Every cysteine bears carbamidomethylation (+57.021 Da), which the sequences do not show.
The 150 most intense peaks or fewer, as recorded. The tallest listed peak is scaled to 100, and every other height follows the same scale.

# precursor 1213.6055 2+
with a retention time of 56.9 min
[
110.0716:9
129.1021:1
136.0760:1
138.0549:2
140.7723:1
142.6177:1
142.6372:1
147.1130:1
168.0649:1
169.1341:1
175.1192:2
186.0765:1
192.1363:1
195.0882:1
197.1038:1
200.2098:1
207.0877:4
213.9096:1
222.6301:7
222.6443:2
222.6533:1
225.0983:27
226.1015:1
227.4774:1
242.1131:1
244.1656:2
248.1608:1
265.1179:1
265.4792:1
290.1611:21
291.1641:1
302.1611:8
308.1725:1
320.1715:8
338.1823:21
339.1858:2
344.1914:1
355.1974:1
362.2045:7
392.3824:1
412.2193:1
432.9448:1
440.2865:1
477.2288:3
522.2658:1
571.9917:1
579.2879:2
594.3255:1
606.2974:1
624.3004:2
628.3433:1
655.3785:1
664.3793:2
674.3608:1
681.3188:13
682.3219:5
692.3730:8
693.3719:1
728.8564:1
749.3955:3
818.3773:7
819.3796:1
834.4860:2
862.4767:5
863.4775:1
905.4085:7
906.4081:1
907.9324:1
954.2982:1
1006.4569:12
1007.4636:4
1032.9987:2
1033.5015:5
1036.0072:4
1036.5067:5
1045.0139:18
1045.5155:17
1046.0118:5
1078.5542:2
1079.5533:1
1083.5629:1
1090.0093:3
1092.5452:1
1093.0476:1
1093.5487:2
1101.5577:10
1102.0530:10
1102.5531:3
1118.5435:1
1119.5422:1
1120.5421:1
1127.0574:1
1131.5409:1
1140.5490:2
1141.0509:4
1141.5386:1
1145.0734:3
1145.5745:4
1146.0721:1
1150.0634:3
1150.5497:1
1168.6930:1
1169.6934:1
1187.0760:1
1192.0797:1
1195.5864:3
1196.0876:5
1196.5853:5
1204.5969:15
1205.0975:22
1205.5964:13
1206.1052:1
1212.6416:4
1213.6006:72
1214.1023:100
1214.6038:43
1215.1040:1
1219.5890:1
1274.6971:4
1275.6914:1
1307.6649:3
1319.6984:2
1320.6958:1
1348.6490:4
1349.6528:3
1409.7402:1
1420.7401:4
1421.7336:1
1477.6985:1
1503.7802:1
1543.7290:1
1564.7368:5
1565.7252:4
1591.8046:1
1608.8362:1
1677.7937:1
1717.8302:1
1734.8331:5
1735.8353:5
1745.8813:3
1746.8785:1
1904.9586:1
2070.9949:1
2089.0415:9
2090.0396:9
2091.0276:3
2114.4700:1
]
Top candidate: HSLPSGLGLSETQITSHGFDNTK
Match probability: 99%
Modified residues: none
Calculated monoisotopic mass: 2425.1874 Da
Bond coverage: 20 of 22
From protein: Arfaptin-1 (ARFIP1, P53367)
Identified fragments: 110.0716 = imm(H), 129.1021 = y1-18, 147.1130 = y1, 195.0882 = int HG, 197.1038 = a2, 207.0877 = b2-18, 225.0983 = b2, 226.1015 = b2 isotope, 242.1131 = int PSG, 248.1608 = y2, 320.1715 = b3-18, 338.1823 = b3, 339.1858 = b3 isotope, 344.1914 = y3-18, 355.1974 = int LPSG, 362.2045 = y3, 412.2193 = int PSGLG, 477.2288 = y4, 522.2658 = b5, 579.2879 = b6, 606.2974 = y5-18, 624.3004 = y5, 664.3793 = a7, 674.3608 = b7-18, 681.3188 = y6, 682.3219 = y6 isotope, 692.3730 = b7, 693.3719 = b7 isotope, 749.3955 = b8, 818.3773 = y7, 819.3796 = y7 isotope, 834.4860 = a9, 862.4767 = b9, 863.4775 = b9 isotope, 905.4085 = y8, 906.4081 = y8 isotope, 1006.4569 = y9, 1007.4636 = y9 isotope, 1032.9987 = b20^2, 1036.0072 = y20-18^2, 1036.5067 = y20-17^2, 1045.0139 = y20^2, 1045.5155 = y20^2 isotope, 1046.0118 = y20^2 2nd isotope, 1078.5542 = b11, 1079.5533 = b11 isotope, 1092.5452 = y21-18^2, 1093.0476 = y21-18^2 isotope, 1093.5487 = y21-18^2 2nd isotope, 1101.5577 = y21^2, 1102.0530 = y21^2 isotope, 1102.5531 = y21^2 2nd isotope, 1119.5422 = y10, 1120.5421 = y10 isotope, 1131.5409 = b22-18^2, 1140.5490 = b22^2, 1141.0509 = b22^2 isotope, 1145.0734 = y22^2, 1145.5745 = y22^2 isotope, 1146.0721 = y22^2 2nd isotope, 1204.5969 = parent-18^2, 1205.0975 = parent-18^2 isotope, 1205.5964 = parent-18^2 2nd isotope, 1206.1052 = parent-18^2 3rd isotope, 1213.6006 = parent^2, 1214.1023 = parent^2 isotope, 1214.6038 = parent^2 2nd isotope, 1215.1040 = parent^2 3rd isotope, 1307.6649 = b13, 1348.6490 = y12, 1349.6528 = y12 isotope, 1420.7401 = b14, 1421.7336 = b14 isotope, 1477.6985 = y13, 1503.7802 = b15-18, 1564.7368 = y14, 1591.8046 = b16-17, 1608.8362 = b16, 1677.7937 = y15, 1734.8331 = y16, 1735.8353 = y16 isotope, 1745.8813 = b17, 1746.8785 = b17 isotope, 1904.9586 = y18, 2070.9949 = y20-18, 2089.0415 = y20, 2090.0396 = y20 isotope, 2091.0276 = y20 2nd isotope

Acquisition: Organism(s): Homo sapiens. Experimental condition: material: kidney tissue; method: LC-MS/MS, Q Exactive HF. The protein sample was treated with trypsin for digestion. The fragmentation method was HCD.